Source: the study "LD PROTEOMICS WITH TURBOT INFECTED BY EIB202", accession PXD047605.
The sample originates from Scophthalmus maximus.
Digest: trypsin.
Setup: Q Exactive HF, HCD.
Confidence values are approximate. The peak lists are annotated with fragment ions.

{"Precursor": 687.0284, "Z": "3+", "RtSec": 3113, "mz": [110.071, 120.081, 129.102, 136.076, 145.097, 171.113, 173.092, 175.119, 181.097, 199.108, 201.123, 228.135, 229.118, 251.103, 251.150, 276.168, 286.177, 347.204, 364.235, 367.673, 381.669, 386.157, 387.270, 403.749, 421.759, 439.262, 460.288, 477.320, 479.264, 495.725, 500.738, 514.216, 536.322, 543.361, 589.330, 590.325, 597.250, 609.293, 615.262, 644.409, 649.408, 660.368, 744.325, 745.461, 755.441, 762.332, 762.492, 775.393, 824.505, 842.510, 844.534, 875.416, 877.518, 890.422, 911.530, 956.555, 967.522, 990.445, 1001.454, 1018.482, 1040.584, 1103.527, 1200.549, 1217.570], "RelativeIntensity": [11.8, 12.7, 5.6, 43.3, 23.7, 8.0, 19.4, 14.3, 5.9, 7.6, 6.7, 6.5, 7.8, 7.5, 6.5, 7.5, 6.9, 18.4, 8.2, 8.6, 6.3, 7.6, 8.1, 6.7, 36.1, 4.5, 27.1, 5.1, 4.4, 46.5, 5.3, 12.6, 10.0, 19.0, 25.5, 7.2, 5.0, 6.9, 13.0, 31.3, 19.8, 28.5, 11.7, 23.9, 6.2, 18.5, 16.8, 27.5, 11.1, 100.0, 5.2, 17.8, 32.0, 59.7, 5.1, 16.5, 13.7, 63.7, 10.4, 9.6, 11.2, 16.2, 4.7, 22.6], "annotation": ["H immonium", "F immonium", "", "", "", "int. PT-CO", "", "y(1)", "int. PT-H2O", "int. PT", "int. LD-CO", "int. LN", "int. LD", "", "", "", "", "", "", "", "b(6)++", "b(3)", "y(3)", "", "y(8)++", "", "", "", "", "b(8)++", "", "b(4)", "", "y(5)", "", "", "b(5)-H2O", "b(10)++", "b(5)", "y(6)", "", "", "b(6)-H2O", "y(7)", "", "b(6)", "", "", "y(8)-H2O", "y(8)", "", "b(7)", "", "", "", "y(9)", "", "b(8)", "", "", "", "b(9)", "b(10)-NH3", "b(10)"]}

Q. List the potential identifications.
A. {"[-17.0265]-QHHQTFLDLNPTTGVIVR": "near certain, 99%"}
Further peaks fit a co-eluting peptide: TAIIHLINYQDDAELATR, charge 3, m/z 686.35; its peaks: 173.092 = b(2); 276.168 = y(2); 286.177 = b(3); 347.204 = y(3); 460.288 = y(4); 536.322 = b(5); 589.330 = y(5); 649.408 = b(6); 660.368 = y(6); 762.492 = b(7); 775.393 = y(7); 890.422 = y(8); 1018.482 = y(9)